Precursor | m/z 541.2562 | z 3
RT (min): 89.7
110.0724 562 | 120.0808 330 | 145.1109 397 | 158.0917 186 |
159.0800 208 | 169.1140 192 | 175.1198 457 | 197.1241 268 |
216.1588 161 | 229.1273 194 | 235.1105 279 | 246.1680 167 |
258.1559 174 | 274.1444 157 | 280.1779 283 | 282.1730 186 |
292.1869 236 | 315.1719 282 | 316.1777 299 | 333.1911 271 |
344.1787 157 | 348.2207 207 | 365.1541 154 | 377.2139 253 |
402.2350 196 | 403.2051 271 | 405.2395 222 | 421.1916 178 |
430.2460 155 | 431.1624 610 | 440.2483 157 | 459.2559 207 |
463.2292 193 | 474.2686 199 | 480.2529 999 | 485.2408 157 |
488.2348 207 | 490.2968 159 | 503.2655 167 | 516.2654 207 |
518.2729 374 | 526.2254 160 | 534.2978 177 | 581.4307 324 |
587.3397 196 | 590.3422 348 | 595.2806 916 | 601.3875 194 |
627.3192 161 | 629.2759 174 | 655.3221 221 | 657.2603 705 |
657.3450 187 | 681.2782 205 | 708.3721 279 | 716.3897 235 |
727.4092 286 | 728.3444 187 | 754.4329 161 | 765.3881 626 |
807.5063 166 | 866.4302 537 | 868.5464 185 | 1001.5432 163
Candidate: (itraq4)-HC(mmts)PEVTGLDFSAR, very strong
Mass error: -2.6 ppm
Intensity explained: 44%
Bonds covered: 10 of 12
Precursor neutral mass: 1620.747 Da
Order taken from the database: P3-E4, S11-A12
Peak identities:
  110.0724 imm H
  120.0808 imm F
  145.1109 cleaved tag
  158.0917 y1-NH3
  175.1198 y1
  229.1273 y2-NH3
  282.1730 b1
  315.1719 y3-H2O
  333.1911 y3
  431.1624 b2
  463.2292 y4-NH3
  480.2529 y4
  595.2806 y5
  657.2603 b4
  708.3721 y6
  765.3881 y7
  866.4302 y8

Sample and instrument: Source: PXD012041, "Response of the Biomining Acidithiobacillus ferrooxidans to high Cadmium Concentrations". The sample derives from Acidithiobacillus ferrooxidans ATCC 53993. Experimental condition: strain: ATCC 53993; material: cells; itraq mix: control (114), adapted to 100 mM CdSO4 (115), 60 min shock in 75 mM CdSO4 (116). Enzyme: trypsin. MS instrument: TripleTOF 5600.